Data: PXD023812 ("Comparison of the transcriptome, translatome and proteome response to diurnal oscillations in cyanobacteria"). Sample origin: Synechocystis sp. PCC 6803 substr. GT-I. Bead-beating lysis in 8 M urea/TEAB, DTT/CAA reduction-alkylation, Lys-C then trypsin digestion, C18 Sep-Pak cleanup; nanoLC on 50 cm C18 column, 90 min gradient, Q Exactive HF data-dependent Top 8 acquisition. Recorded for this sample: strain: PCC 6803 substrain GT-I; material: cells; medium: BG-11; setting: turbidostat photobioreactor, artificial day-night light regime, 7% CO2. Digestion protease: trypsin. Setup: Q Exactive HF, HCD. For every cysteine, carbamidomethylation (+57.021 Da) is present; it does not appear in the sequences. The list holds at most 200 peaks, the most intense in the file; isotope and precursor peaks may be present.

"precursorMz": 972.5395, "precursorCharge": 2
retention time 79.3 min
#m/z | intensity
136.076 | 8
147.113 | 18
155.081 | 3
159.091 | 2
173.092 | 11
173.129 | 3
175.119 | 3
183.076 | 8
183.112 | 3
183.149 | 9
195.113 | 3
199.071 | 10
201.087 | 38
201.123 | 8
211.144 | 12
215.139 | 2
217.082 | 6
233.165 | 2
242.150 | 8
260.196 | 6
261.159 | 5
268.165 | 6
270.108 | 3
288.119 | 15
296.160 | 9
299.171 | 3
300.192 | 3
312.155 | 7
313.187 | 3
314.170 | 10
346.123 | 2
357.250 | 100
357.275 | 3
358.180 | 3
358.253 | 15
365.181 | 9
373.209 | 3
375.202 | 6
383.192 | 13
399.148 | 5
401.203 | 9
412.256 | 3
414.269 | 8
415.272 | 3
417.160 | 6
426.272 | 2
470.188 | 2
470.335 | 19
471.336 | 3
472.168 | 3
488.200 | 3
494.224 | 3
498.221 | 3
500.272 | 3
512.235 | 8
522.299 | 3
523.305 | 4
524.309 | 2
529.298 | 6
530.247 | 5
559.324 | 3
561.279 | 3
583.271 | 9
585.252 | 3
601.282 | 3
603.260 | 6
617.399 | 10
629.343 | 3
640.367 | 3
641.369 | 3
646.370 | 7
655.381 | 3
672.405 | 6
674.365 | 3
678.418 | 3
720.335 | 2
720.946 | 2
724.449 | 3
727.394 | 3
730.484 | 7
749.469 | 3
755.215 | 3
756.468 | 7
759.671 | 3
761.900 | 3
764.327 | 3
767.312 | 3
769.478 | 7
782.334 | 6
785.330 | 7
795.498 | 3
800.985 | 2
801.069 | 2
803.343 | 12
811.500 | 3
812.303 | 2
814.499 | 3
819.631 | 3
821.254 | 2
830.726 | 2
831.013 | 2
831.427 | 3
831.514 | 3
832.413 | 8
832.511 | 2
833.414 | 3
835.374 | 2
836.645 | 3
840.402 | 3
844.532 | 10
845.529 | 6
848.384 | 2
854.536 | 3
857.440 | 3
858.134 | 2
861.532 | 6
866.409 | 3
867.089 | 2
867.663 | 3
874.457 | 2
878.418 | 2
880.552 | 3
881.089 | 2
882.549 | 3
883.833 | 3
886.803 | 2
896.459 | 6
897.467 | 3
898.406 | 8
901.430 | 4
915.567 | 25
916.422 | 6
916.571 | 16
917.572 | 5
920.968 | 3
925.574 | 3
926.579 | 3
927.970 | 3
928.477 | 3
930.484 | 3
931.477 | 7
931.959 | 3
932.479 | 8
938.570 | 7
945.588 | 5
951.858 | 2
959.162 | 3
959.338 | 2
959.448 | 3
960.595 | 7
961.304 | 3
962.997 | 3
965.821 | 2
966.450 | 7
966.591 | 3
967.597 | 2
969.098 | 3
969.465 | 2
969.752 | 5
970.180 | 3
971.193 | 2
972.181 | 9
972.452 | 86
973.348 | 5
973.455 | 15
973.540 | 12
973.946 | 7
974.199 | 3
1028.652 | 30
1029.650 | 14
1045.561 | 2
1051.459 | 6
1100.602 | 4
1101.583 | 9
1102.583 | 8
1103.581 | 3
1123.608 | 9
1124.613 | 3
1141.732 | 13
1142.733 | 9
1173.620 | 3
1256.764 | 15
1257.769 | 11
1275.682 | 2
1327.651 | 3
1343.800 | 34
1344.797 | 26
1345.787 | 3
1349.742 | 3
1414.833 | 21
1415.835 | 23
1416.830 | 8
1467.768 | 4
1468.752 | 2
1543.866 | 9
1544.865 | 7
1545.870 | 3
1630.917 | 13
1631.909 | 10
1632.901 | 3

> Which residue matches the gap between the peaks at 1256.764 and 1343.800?
The gap comes to 87.036. The residue that fits is serine (S), residue mass 87.032.

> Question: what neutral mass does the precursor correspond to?
Neutral mass: 1943.064 Da; formula: (m/z − 1.00728) × 2.

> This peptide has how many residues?
Peptide length = 18 residues.

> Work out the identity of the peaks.
y1	147.113
y2	260.196
y3	357.250
y4	470.335
y5	617.399
y6	730.484
y7	844.532
y8	915.567
y9	1028.652
y10	1141.732
y11	1256.764
y12	1343.800
y12(2+)	672.405
y13	1414.833
y14	1543.866
y15	1630.917
b2	201.087
b3	314.170
b4	401.203
b5	530.247
b6	601.282
b8	803.343
b9	916.422
b2-H2O	183.076
b3-H2O	296.160
b4-H2O	383.192
b5-H2O	512.235
b6-H2O	583.271
b8-H2O	785.330
a2	173.092
a4	373.209
int(LS-CO)	173.129
int(LS-H2O)	183.112
int(IP-CO)	183.149
int(SE-H2O)	199.071
int(LS)	201.123
int(IP)	211.144
int(SE)	217.082
int(LF-CO)	233.165
int(LF)	261.159
int(SEA-H2O)	270.108
int(SEA)	288.119
int(IAN)	299.171
int(NLF)	375.202
int(IIAN)	412.256
y3 M+1	358.253
y4 M+1	471.336
y7 M+1	845.529
y8 M+1	916.571
y8 M+2	917.572
y9 M+1	1029.650
y10 M+1	1142.733
y11 M+1	1257.769
y12 M+1	1344.797
y13 M+1	1415.835
y13 M+2	1416.830
y14 M+1	1544.865
y14 M+2	1545.870
y15 M+1	1631.909
y15 M+2	1632.901

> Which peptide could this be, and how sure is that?
EALSEASDIIANLFIPLK
P(correct): 99%
Alternative assignments: none in contention

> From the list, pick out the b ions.
b2, b3, b4, b5, b6, b8 and b9.